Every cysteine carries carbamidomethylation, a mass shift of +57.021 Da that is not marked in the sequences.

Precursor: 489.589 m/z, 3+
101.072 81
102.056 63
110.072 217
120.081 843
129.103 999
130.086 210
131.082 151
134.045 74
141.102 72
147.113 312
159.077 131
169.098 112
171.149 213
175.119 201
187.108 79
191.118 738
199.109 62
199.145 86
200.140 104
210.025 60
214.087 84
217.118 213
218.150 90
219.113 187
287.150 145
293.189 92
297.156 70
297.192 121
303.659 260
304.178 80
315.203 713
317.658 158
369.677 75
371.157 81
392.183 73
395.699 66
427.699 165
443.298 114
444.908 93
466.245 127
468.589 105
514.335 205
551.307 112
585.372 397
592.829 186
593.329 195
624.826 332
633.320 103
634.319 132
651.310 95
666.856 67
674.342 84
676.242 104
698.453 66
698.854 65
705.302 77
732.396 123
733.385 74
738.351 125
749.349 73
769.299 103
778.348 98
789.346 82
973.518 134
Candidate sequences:
  AFM[+15.9949]KDCLAAKPAK (99%)
Elemental formula: C64H107N17O18S2
Calculated monoisotopic mass: 1465.7421 Da
Explained intensity: 59%
Bond coverage: 10 of 12
Organism: Burkholderia thailandensis
Residues whose order the peaks leave open: A1-F2, D5-C6
Fragment annotation: y(1)-H2O = 129.103; Imm-F = 120.081; a(2) = 191.118; y(3) = 315.203; y(6) = 585.372; y(11)^2 = 624.826; y(1) = 147.113; y(1)-NH3 = 130.086; y(5) = 514.335; y(11)-CH4SO^2 13C = 593.329; b(2) = 219.113; y(11)-CH4SO^2 = 592.829; y(9) = 973.518; y(3)-H2O = 297.192; y(4) = 443.298; internal PA = 169.098; y(10)^2 = 551.307; y(2)-H2O = 200.140; b(6) = 769.299; y(6)^2 = 293.189; y(2) = 218.150; b(6)-CH4SO = 705.302; internal PA-CO = 141.102; y(7) = 698.453

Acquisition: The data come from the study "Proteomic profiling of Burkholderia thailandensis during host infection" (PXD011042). Species in the dataset: Homo sapiens and Burkholderia thailandensis. Conditions of this sample: extract: total lysate (input); fraction: gel band 10. Digestion protease: trypsin. The experiment used Q Exactive as its mass spectrometer.